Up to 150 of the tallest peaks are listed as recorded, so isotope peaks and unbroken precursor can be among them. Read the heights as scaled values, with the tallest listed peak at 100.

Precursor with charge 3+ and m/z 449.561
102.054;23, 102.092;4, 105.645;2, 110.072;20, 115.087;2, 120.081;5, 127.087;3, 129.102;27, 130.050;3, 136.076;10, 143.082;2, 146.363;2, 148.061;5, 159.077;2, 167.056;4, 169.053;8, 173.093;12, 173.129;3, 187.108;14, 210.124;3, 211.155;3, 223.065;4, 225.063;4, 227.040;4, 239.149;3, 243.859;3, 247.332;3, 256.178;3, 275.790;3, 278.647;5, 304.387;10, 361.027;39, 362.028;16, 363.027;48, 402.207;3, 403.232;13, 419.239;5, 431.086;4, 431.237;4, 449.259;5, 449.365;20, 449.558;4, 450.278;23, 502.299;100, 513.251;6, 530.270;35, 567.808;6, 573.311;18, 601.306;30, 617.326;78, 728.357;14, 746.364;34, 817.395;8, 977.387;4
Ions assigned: 148.061 y1, 403.232 y3, 502.299 y4, 617.326 y5, 746.364 y6, 817.395 y7, 159.077 b2, 402.207 b4, 530.270 b5, 601.306 b6, 130.050 y1-H2O, 728.357 y6-H2O, 513.251 b5-NH3, 573.311 a6, 449.558 parent+++, 256.178 internal VR, 102.054 imm. E
Proposed sequence: ASRSQAEDVRVE [0.99]
Formula: C53H91N19O22
Bond coverage: 8 of 11
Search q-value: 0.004
Protein's organism: Homo sapiens
Precursor neutral mass: 1345.661 Da

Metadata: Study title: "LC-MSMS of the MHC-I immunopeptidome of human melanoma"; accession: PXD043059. Derived from Homo sapiens. The sample: extract: MHC class I immunoprecipitated peptides. The peptides were not produced by a protease digestion step. Spectrometer: orbitrap.